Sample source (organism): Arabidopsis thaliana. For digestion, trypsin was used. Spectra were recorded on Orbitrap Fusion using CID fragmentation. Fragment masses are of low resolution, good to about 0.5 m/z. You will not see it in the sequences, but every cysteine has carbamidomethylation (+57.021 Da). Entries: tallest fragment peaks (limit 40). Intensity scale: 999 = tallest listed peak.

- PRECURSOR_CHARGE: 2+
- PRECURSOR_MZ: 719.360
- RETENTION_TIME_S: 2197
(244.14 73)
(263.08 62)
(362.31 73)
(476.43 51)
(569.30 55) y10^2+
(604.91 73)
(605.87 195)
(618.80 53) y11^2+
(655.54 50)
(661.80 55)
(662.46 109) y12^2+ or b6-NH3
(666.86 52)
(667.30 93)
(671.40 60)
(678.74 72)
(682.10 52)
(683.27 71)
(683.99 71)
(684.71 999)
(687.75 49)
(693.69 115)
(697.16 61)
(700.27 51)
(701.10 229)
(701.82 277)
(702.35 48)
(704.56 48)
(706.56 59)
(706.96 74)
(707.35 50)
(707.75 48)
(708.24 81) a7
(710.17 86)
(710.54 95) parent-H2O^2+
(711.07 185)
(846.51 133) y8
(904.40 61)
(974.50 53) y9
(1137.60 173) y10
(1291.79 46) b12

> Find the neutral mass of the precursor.
The value is 1436.705 Da, the product of (m/z − 1.00728) and 2.

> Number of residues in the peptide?
It contains 13 residues.

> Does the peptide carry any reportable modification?
No, there is none to report.

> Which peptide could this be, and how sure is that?
NSVYQSGFSHALK
Probability correct: 99%

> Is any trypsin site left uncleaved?
None.

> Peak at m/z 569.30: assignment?
The signal at m/z 569.30 corresponds to y10^2+, namely the last 10 residues (YQSGFSHALK), charge 2+.

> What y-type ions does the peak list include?
y8, y9, y10 and y11.

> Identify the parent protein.
AMP deaminase (AMPD, O80452), residues 772 to 784.